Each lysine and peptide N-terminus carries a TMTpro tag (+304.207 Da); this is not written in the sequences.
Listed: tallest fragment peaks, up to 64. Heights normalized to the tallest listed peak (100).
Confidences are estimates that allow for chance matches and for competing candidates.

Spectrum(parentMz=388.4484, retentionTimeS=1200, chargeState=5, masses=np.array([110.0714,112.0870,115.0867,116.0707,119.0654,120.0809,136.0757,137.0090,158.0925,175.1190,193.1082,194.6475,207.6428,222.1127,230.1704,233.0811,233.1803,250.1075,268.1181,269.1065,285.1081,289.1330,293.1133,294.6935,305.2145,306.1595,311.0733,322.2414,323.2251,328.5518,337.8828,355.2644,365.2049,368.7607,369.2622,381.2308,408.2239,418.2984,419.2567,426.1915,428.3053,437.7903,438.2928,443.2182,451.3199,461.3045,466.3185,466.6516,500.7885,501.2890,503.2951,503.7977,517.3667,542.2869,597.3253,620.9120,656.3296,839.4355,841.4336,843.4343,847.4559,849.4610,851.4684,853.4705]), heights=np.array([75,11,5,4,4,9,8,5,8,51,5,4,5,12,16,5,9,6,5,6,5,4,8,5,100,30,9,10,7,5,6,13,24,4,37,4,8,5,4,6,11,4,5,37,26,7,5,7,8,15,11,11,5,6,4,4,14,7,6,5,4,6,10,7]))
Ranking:
1. KIKNVHMR | 0.99
PTMs: only the fixed ones
Molecular formula: C68[13C]21H155N19[15N]6O19S
Monoisotopic mass: 1937.2178 Da
Explained intensity: 53%
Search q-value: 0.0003
Species: Homo sapiens
Neutral mass: 1937.206 Da
Assigned peaks: 175.1190 -> y1 +R | 306.1595 -> y2 +M | 443.2182 -> y3 +H | 222.1127 -> y3²⁺ | 542.2869 -> y4 +V | 656.3296 -> y5 +N | 369.2622 -> b1²⁺ +K | 428.3053 -> b3³⁺ +IK | 466.3185 -> b4³⁺ +N | 158.0925 -> y1-NH3 | 289.1330 -> y2-NH3 | 426.1915 -> y3-NH3 | 110.0714 -> immonium H | 112.0870 -> immonium R-NH3 | 305.2145 -> intact tag | 466.6516 -> b4³⁺+i

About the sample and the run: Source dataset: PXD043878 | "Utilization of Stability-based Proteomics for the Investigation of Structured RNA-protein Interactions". Derived from Homo sapiens. Proteins were cut into peptides with trypsin. Acquisition: HCD on Orbitrap Exploris 480.